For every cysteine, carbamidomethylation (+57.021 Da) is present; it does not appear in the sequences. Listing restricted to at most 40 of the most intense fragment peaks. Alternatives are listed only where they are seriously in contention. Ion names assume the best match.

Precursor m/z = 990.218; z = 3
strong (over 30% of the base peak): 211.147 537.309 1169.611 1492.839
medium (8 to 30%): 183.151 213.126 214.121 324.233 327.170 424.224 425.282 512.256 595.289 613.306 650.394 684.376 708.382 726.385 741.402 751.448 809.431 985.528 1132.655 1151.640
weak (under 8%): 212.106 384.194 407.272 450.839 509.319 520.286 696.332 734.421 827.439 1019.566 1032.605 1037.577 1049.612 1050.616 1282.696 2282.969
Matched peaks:
- y6, 684.376
- y7, 741.402
- y9, 985.528
- y11, 1169.611
- y12, 1282.696
- y14, 1492.839
- b2, 213.126
- b3, 327.170
- b4, 424.224
- b5, 537.309
- b6, 650.394
- b7, 751.448
- y22-17^2, 1151.640
- b5-17, 520.286
- b7-17, 734.421
- int PL-28, 183.151
- int PL, 211.147
- int NP, 212.106
- int VN, 214.121
- int PLL, 324.233
- int PTGQ, 384.194
- int PLLT, 425.282
- int PTGQQ, 512.256
- int PTGQQT, 613.306
What it could be:
#1 [+42.0106]-AVNPLLTPTGQQTIPLIPSPFGPPTVDR (0.90)
Modified residues: acetylation on the N-terminus
Molecular formula: C136H218N34O40
From protein: Sterile alpha motif domain-containing protein 7 (SAMD7, Q7Z3H4)
Protein's organism: Homo sapiens
Observed mass: 2967.632 Da
Order not shown by the fragments: A1-V2, P8-I14, P15-L16, P18-S19, P20-F21, P23-R28

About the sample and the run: organism=Homo sapiens. The protease used was trypsin. Fragmented by HCD.